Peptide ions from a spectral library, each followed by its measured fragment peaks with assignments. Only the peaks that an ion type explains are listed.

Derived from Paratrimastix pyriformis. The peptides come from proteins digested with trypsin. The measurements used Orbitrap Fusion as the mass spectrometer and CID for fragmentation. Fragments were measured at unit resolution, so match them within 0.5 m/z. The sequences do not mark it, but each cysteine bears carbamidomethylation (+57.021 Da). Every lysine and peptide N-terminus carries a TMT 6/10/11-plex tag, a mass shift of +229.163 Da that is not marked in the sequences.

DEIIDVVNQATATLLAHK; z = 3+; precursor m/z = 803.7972
MZ = 376.32 y = 45 id = y(1)
MZ = 457.88 y = 16 id = b(6)^2+
MZ = 513.35 y = 100 id = y(2)
MZ = 514.41 y = 25 id = y(2) iso1
MZ = 584.38 y = 98 id = y(3)
MZ = 585.41 y = 20 id = y(3) iso1
MZ = 587.29 y = 17 id = b(3)
MZ = 628.64 y = 49 id = b(9)^2+
MZ = 664.11 y = 94 id = b(10)^2+
MZ = 697.37 y = 83 id = y(4)
MZ = 698.49 y = 28 id = y(4) iso1
MZ = 700.36 y = 29 id = b(4)
MZ = 714.65 y = 43 id = b(11)^2+
MZ = 741.01 y = 24 id = b(12)-H2O^2+
MZ = 810.47 y = 12 id = y(5)
MZ = 815.51 y = 40 id = b(5)
MZ = 816.56 y = 17 id = b(5) iso1
MZ = 847.91 y = 23 id = b(14)-H2O^2+
MZ = 911.67 y = 30 id = y(6)
MZ = 914.50 y = 55 id = b(6)
MZ = 915.60 y = 31 id = b(6) iso1
MZ = 982.66 y = 15 id = y(7)
MZ = 1013.62 y = 61 id = b(7)
MZ = 1014.70 y = 43 id = b(7) iso1
MZ = 1017.94 y = 26 id = b(17)^2+
MZ = 1083.80 y = 20 id = y(8)
How sure: very strong, 99%

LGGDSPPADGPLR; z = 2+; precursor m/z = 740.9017
MZ = 315.27 y = 3 id = a(1)
MZ = 343.41 y = 5 id = b(1)
MZ = 400.18 y = 2 id = b(2)
MZ = 425.25 y = 5 id = y(4)-NH3
MZ = 442.27 y = 100 id = y(4)
MZ = 443.20 y = 7 id = y(4) iso1
MZ = 572.37 y = 67 id = b(4)
MZ = 659.31 y = 13 id = b(5)
MZ = 731.91 y = 18 id = precursor-H2O^2+
MZ = 822.52 y = 9 id = y(8)
MZ = 909.53 y = 50 id = y(9)
MZ = 924.57 y = 3 id = b(8)
MZ = 1039.53 y = 92 id = b(9)
MZ = 1040.35 y = 20 id = b(9) iso1
MZ = 1096.59 y = 4 id = b(10)
MZ = 1138.73 y = 11 id = y(12)
MZ = 1306.88 y = 3 id = b(12)
How sure: very strong, 99%

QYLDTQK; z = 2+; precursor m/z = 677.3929
MZ = 330.32 y = 9 id = a(1)
MZ = 358.29 y = 27 id = b(1)
MZ = 376.35 y = 16 id = y(1)
MZ = 493.34 y = 6 id = a(2)
MZ = 504.36 y = 8 id = y(2)
MZ = 521.28 y = 22 id = b(2)
MZ = 605.35 y = 95 id = y(3)
MZ = 634.45 y = 21 id = b(3)
MZ = 668.65 y = 40 id = precursor-H2O^2+
MZ = 720.40 y = 23 id = y(4)
MZ = 721.54 y = 2 id = y(4) iso1
MZ = 749.38 y = 100 id = b(4)
MZ = 833.46 y = 23 id = y(5) or b(5)-NH3
MZ = 850.47 y = 7 id = b(5)
MZ = 978.64 y = 11 id = b(6) or y(6)-H2O
MZ = 996.70 y = 51 id = y(6)
How sure: very strong, 99%